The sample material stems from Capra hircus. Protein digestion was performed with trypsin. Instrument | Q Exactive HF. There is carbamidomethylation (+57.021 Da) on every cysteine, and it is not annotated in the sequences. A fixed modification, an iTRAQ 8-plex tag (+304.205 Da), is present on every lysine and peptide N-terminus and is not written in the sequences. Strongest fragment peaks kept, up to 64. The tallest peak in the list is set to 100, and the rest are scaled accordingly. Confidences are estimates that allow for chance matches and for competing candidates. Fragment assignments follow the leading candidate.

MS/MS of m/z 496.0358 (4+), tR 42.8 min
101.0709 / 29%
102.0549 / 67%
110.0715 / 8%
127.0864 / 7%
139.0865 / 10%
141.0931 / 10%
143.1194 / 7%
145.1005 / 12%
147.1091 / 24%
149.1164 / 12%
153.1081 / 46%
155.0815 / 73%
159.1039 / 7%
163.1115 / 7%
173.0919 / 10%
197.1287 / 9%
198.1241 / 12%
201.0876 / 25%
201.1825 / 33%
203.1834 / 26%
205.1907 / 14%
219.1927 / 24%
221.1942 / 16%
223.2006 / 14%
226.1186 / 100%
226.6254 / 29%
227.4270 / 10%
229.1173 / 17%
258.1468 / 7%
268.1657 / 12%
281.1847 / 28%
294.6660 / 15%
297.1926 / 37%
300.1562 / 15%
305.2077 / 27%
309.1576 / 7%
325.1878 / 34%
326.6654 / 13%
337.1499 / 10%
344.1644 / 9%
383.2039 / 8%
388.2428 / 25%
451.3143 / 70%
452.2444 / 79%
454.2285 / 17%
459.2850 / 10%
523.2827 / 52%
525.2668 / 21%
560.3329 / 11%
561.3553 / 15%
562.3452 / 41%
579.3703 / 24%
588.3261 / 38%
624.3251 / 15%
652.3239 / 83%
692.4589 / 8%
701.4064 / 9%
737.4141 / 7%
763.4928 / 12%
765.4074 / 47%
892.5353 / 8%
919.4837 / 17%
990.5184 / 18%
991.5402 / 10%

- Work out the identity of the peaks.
  y1 (451.3143) | y2 (579.3703) | y3 (692.4589) | y4 (763.4928) | y5 (892.5353) | y8++ (560.3329) | b1 (452.2444) | b2 (523.2827) | b3 (652.3239) | b4 (765.4074) | b6 (919.4837) | b7 (990.5184) | y2-NH3 (562.3452) | b2-CH4SO (459.2850) | b3-CH4SO (588.3261) | b4-CH4SO (701.4064) | a3 (624.3251) | a4 (737.4141) | internal PGA (226.1186) | internal LPG (268.1657) | internal AVE (300.1562) | internal PGAV (325.1878) | internal PGAVE (454.2285) | internal PGAVEA (525.2668) | imm(Q) (101.0709) | imm(E) (102.0549)

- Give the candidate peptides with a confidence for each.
  M[+15.9949]AELPGAVEALQK
Estimated confidence: 0.99

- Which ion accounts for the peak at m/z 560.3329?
  The peak at m/z 560.3329 is the ion y8++, which here means the last 8 residues (GAVEALQK), charge 2+.

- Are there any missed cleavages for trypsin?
  Missed sites: 0.

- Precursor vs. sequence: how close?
  Calculation gives m/z 496.0367, hence an error of -1.7 ppm.

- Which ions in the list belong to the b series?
  b1, b2, b3, b4, b6 and b7.